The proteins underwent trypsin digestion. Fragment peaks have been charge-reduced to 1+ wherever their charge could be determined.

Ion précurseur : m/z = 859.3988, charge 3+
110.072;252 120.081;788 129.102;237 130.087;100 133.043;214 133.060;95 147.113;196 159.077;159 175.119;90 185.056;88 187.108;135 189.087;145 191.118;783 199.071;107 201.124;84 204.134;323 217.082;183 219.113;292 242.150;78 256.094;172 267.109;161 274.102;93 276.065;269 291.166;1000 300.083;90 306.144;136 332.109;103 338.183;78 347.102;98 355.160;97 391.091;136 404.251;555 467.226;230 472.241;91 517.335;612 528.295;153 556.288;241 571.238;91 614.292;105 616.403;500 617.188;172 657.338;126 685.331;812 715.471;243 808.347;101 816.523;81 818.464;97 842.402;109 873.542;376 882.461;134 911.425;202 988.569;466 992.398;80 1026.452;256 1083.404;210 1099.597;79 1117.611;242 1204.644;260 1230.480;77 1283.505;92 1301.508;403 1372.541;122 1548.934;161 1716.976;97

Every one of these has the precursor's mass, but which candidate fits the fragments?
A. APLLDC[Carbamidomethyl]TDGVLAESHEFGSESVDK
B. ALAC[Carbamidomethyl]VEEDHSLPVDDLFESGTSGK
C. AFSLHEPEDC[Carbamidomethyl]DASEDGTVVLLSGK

It is C, AFSLHEPEDC[Carbamidomethyl]DASEDGTVVLLSGK. In terms of matched b and y ions, the counts are 1 for A, 3 for B and 20 for C.

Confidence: 99%
Peak labels:
* 147.11 = y1+
* 204.13 = y2+
* 291.17 = y3+
* 404.25 = y4+
* 517.34 = y5+
* 616.40 = y6+
* 715.47 = y7+
* 816.52 = y8+
* 873.54 = y9+
* 988.57 = y10+
* 1117.61 = y11+
* 1204.64 = y12+
* 219.11 = b2+
* 306.14 = b3+
* 556.29 = b5+
* 685.33 = b6+
* 911.43 = b8+
* 1026.45 = b9+
* 1301.51 = b11+
* 1372.54 = b12+
* 129.10 = y1-H2O+
* 130.09 = y1-NH3+
* 187.11 = y2-NH3+
* 1099.60 = y11-H2O+
* 1283.51 = b11-H2O+
* 191.12 = a2+
* 528.30 = a5+
* 657.34 = a6+
* 159.08 = int AS
* 189.09 = int SE-CO
* 199.07 = int SE-H2O
* 201.12 = int SL
* 217.08 = int SE
* 256.09 = int DAS-H2O
* 267.11 = int HE
* 274.10 = int DAS
* 276.07 = int DC[Carbamidomethyl]
* 332.11 = int SED
* 338.18 = int SLH
* 347.10 = int C[Carbamidomethyl]DA
* 391.09 = int DC[Carbamidomethyl]D
* 467.23 = int SLHE
* 617.19 = int PEDC[Carbamidomethyl]D
* 110.07 = H immonium
* 120.08 = F immonium
* 133.04 = C(cam) immonium